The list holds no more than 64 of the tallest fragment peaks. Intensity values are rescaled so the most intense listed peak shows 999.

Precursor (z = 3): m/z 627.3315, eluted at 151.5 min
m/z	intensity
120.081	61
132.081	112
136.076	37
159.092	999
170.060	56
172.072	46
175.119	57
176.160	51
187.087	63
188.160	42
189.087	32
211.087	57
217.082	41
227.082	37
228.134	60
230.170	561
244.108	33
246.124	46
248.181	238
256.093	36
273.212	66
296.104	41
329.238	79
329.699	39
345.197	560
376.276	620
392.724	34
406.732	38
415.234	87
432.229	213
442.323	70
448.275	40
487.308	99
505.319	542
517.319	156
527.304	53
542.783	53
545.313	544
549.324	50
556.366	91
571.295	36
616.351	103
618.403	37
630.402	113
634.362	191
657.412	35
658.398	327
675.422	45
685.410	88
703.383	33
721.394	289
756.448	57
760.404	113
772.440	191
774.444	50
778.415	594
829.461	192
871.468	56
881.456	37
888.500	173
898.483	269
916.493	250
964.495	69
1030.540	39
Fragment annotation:
159.09: imm W
376.28: y1
778.42: y5
230.17: tag ion
345.20: b1
545.31: b3
505.32: y2
658.40: b4
721.39: y4
898.48: b7-H2O
916.49: b7
432.23: b2
829.46: b6
634.36: y3
772.44: b5
888.50: a7
517.32: a3
630.40: a4
760.40: y5-H2O
616.35: y3-H2O
487.31: y2-H2O
964.50: y6
228.13: int(LN)
527.30: b3-H2O
172.07: int(NG)
217.08: int(SE)
703.38: y4-H2O
244.11: int(WG)
189.09: int(SE-CO)
Interpretation: (+229.16)-N(+0.98)SLLNGSWGSEEK(+229.16) - 99%
Elemental formula: C76[13C]8H132N18[15N]2O28 | Precursor error: -0.1 ppm | Share of listed intensity explained: 78% | Bonds covered: 12 of 12 | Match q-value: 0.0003 | Protein's organism: Homo sapiens | Precursor neutral mass: 1878.973 Da

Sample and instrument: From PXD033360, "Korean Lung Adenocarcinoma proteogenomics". The sample under study is from Homo sapiens. Conditions of this sample: material: lung tissue; clinical group: never-smoker lung adenocarcinoma without EGFR or ALK alteration; extract: tryptic peptides, high-pH reversed-phase fraction, global proteome; fraction: 11. Digestion: trypsin. Mass spectrometer Q Exactive, fragmentation HCD.